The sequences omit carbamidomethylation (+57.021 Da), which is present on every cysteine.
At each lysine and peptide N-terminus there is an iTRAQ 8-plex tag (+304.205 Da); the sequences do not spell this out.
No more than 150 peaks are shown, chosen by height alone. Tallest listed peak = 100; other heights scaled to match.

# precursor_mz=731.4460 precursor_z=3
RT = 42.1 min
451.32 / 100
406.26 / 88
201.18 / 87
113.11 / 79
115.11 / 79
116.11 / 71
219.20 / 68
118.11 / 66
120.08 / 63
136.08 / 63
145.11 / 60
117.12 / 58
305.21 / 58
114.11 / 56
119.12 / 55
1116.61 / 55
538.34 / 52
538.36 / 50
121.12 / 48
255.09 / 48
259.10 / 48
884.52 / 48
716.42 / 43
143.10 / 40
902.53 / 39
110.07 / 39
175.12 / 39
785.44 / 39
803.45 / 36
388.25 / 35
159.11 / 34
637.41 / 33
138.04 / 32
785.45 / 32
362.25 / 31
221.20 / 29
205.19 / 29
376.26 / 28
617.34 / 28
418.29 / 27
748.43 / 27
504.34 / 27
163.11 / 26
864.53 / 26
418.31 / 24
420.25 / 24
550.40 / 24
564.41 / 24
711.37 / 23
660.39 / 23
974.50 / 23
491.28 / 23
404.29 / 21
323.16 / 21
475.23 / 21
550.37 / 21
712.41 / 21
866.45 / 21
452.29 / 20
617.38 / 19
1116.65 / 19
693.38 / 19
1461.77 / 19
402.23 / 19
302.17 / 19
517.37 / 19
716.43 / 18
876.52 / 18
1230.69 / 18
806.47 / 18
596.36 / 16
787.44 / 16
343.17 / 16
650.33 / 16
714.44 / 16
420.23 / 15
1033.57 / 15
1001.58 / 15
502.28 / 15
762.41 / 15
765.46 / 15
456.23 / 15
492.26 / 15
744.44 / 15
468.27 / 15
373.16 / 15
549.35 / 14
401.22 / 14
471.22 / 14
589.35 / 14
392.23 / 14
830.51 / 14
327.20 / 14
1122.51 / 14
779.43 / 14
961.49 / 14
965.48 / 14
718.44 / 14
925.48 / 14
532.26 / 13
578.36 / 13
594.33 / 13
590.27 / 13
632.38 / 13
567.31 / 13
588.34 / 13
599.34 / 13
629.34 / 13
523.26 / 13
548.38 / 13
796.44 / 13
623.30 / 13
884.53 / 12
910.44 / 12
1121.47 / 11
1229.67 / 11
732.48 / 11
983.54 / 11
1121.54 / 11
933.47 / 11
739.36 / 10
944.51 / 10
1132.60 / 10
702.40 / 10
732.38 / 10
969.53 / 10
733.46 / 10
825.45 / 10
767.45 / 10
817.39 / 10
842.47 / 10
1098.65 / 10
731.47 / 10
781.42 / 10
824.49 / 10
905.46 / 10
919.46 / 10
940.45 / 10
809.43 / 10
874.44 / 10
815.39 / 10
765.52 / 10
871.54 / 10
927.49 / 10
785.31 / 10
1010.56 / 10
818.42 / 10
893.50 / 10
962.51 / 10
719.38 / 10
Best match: TPNVSVVDLVVQVSK (99%)
Modified residues: only the fixed ones
Chemical formula: C84[13C]14H170N24[15N]2O29
Calculated mass: 2191.3037 Da
Mass error: +5.7 ppm
Matched intensity: 33%
Bond coverage: 13 of 14
Organism: Arachis hypogaea
Termini: one end was not made by the enzyme
Residues the ladder does not order: P2-N3
Explained peaks:
  451.32 y1
  538.34 y2
  637.41 y3
  765.46 y4
  864.53 y5
  596.36 y8^2
  406.26 b1
  617.34 b3
  716.43 b4
  803.45 b5
  902.53 b6
  1001.58 b7
  1116.61 b8
  1229.67 b9
  748.43 y4-NH3
  599.34 b3-H2O
  785.45 b5-H2O
  884.52 b6-H2O
  589.35 a3
  305.21 intact tag
  113.11 reporter ion
  114.11 reporter ion
  115.11 reporter ion
  116.11 reporter ion
  117.12 reporter ion
  118.11 reporter ion
  119.12 reporter ion

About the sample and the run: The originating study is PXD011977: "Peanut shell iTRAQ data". The material is from Arachis hypogaea. Experimental condition: run type: fraction series; material: shell; extract: high-pH reversed-phase peptide fraction; itraq channels: mixed treatment conditions. The protease used was trypsin. The instrument used was TripleTOF 5600.